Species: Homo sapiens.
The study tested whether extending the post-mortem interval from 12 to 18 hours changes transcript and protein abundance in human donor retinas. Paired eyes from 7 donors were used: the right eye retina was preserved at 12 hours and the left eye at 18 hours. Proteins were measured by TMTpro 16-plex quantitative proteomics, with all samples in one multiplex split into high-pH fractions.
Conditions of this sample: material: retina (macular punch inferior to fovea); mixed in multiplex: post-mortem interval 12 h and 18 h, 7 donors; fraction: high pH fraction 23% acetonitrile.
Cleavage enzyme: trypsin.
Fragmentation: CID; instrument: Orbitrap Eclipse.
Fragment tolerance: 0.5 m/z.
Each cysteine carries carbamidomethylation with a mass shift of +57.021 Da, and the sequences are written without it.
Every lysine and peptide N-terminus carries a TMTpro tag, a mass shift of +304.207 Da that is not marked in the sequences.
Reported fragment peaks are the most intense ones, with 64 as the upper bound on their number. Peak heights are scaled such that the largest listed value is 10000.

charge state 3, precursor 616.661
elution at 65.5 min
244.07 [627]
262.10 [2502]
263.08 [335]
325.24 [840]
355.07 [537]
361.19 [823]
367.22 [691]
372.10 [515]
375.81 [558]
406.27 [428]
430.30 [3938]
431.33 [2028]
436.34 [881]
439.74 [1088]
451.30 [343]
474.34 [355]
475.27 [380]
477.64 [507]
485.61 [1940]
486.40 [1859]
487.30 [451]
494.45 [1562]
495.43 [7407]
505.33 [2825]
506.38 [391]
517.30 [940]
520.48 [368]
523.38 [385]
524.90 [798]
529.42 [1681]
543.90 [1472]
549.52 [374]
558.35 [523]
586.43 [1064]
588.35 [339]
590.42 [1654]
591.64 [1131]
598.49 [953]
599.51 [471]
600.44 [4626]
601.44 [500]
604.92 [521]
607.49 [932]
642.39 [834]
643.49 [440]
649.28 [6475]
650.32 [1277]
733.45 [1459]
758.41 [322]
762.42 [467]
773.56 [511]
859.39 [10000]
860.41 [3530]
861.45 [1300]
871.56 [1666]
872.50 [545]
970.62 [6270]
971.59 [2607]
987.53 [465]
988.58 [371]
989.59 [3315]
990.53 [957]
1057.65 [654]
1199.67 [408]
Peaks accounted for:
mz,ion
649.28,y5
325.24,y5++
762.42,y6 +I
859.39,y7 +P
430.30,y7++
987.53,y8 +Q
494.45,y8++
558.35,y9++ +Q
406.27,b1 +T
505.33,b2 +V
733.45,b4 +LD
989.59,b6 +QQ
495.43,b6++
543.90,b7++ +P
1199.67,b8 +I
590.42,a3
600.44,b8++ or b3-H2O
506.38,b2 13C
650.32,y5 13C
860.41,y7 13C
988.58,y8 13C
990.53,b6 13C
Likeliest peptide: TVLDQQPIPMMDR
Conf.: 99%
Intensity explained: 56%
Bonds covered: 7 of 12
Observed mass: 1846.961 Da